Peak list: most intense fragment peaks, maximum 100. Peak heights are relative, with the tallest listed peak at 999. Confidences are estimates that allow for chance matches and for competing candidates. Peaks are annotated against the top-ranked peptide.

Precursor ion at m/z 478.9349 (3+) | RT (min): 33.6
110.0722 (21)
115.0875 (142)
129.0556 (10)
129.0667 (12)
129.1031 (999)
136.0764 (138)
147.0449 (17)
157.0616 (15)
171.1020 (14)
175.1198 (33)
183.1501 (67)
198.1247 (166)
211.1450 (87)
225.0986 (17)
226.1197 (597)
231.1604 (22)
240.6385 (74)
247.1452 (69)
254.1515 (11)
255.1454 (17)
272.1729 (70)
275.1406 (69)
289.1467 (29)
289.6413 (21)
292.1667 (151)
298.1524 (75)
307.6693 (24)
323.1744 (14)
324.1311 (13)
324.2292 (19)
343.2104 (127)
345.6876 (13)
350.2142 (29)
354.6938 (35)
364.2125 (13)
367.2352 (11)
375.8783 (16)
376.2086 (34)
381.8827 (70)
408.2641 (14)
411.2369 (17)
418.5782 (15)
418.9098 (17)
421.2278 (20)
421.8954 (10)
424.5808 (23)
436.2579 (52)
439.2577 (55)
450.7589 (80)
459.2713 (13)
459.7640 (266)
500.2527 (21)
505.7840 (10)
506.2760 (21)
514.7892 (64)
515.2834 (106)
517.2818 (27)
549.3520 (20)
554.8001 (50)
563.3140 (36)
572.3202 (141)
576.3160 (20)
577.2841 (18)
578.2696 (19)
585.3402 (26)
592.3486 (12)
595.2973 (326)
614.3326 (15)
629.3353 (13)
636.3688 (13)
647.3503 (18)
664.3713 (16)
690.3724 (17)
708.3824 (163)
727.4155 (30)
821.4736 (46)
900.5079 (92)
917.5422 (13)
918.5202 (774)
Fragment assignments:
175.1198	y1
272.1729	y2
343.2104	y3
240.6385	y4^2
595.2973	y5
298.1524	y5^2
708.3824	y6
354.6938	y6^2
821.4736	y7
411.2369	y7^2
918.5202	y8
459.7640	y8^2
572.3202	y10^2
381.8827	y10^3
636.3688	y11^2
424.5808	y11^3
292.1667	b2
517.2818	b4
614.3326	b5
307.6693	b5^2
727.4155	b6
364.2125	b6^2
255.1454	y2-NH3
578.2696	y5-NH3
289.6413	y5-NH3^2
515.2834	y9-NH3^2
275.1406	b2-NH3
500.2527	b4-NH3
183.1501	int(PL-CO)
198.1247	int(PQ-CO)
211.1450	int(PL)
226.1197	int(PQ)
323.1744	int(PQP)
324.1311	int(N[+0.9840]HA)
324.2292	int(PLI)
436.2579	int(PQPL)
439.2577	int(PLIN[+0.9840])
576.3160	int(PLIN[+0.9840]H)
647.3503	int(PLIN[+0.9840]HA)
664.3713	int(PQPLIN[+0.9840])
110.0722	Imm-H
136.0764	Imm-Y
ID: YKPQPLIN[+0.9840]HAPR
Confidence: very high, 99%
Calculated mass: 1433.7779 Da | Matched intensity: 67% | Backbone bonds with an ion: 10 of 11 | Protein match: Cyclin-dependent kinase 17 (CDK17, Q00537) | Position in protein: 430-441 | Taxon: Homo sapiens

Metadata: Organism(s): Homo sapiens. Cleaved with trypsin. Ion dissociation was performed by HCD.